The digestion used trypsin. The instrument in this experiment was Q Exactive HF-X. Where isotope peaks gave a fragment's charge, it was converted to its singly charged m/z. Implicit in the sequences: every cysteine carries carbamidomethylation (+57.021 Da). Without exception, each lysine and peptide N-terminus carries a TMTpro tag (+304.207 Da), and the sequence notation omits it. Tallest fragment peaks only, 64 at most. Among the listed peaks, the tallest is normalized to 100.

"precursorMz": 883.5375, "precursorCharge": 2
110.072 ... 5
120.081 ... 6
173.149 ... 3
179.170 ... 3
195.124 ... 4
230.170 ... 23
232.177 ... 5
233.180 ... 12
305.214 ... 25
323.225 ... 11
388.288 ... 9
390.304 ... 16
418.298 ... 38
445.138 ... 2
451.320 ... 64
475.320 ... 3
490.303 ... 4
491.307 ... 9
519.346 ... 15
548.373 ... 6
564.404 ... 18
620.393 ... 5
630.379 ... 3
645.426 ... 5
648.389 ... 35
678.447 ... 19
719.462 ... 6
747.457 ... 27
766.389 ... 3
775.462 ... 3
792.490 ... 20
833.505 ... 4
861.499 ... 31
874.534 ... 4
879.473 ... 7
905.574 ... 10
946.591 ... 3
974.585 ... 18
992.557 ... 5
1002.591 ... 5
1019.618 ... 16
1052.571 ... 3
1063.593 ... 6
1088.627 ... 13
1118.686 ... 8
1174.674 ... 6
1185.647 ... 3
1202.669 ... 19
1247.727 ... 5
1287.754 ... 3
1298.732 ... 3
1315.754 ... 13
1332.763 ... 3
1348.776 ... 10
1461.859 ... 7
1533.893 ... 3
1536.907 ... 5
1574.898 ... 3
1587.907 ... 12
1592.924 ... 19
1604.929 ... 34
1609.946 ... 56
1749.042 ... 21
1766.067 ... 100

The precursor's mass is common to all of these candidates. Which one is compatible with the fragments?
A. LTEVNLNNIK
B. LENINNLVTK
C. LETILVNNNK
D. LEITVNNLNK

Best fit: A
The b and y ions that match come to 18 for A, 4 for B, 6 for C and 8 for D.

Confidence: secure, 99%
Marked peaks: precursor+ at 1766.067, y1+ at 451.320, b1+ at 418.298, b3+ at 648.389, b5+ at 861.499, b4+ at 747.457, tag ion at 305.214, y4+ at 792.490, b8+ at 1202.669, y3+ at 678.447, b6+ at 974.585, y2+ at 564.404, y6+ at 1019.618, a1+ at 390.304, b2+ at 519.346, b9+ at 1315.754, b7+ at 1088.627, y9+ at 1348.776, y5+ at 905.574, y7+ at 1118.686, a8+ at 1174.674, a4+ at 719.462, a3+ at 620.393, y6-NH3+ at 1002.591, y8+ at 1247.727, precursor-H2O++ at 874.534, a5+ at 833.505, b8-NH3+ at 1185.647, a6+ at 946.591, b9-NH3+ at 1298.732, y4-NH3+ at 775.462, b3-H2O+ at 630.379, a9+ at 1287.754